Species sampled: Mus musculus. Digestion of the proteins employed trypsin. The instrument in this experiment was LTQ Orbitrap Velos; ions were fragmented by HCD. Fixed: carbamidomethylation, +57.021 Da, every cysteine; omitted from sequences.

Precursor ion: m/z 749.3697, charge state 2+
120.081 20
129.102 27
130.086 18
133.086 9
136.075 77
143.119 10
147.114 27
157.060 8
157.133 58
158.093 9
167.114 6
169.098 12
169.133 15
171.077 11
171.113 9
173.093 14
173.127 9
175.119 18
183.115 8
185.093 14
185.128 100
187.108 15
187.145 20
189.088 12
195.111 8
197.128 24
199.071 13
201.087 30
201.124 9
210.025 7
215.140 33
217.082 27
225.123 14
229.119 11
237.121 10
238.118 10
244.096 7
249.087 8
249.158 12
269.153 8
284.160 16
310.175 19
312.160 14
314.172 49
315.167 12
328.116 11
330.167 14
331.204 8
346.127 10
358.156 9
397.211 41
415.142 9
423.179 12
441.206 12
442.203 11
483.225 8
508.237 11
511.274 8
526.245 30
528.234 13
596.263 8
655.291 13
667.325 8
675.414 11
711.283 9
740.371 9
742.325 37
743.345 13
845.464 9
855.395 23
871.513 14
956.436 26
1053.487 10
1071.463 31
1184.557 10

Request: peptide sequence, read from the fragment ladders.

Charge 2+ and m/z 749.3697 put the neutral mass of the precursor at 1496.725 Da.

Stepping through the y ions from the C-terminus, beginning from water plus a proton (19.018):
y1 147.114: +128.096 = K
y2 310.175: +163.061 = Y
y3 397.211: +87.036 = S
y4 526.245: +129.034 = E
y5 655.291: +129.046 = E
y6 742.325: +87.034 = S
y7 855.395: +113.070 = L/I
y9 1071.463: +216.068 = a gap that may be D + T, or E + S (this step gives no order)
y10 1184.557: +113.094 = L/I
The whole peptide (MH+) lies 313.18 above the last y ion, matching unidentified residues

The b ions, taken from the N-terminus, build up from a proton (1.007):
b2 185.128: +184.121 = a gap that may be A + L/I (this step gives no order)
b3 314.172: +129.044 = E

Putting the steps together: (184.121 Da)EL(216.068 Da)LSEESYK. This is not a full sequence. Mass does not tell L from I, so L stands for either.

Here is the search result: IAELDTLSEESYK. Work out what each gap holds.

IA weighs 184.121, for the gap of 184.121.
DT weighs 216.075, for the gap of 216.068.
The peptide's calculated mass is 1496.725 Da.

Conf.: 99%
Matched peaks: 129.102 is y_1-H2O; 130.086 is y_1-NH3; 136.075 is imm. Y; 147.114 is y_1; 157.133 is a_2; 173.093 is int. AE-CO; 173.127 is int. LS-CO; 185.128 is b_2; 187.145 is int. TL-CO; 189.088 is int. DT-CO; 197.128 is int. TL-H2O; 199.071 is int. DT-H2O; 201.087 is int. AE; 201.124 is int. LS; 215.140 is int. TL; 217.082 is int. DT; 229.119 is int. LD; 310.175 is y_2; 314.172 is b_3; 330.167 is int. LDT; 397.211 is y_3; 508.237 is y_4-H2O; 526.245 is y_4; 655.291 is y_5; 740.371 is parent-H2O 2+; 742.325 is y_6; 855.395 is y_7; 1053.487 is y_9-H2O; 1071.463 is y_9; 1184.557 is y_10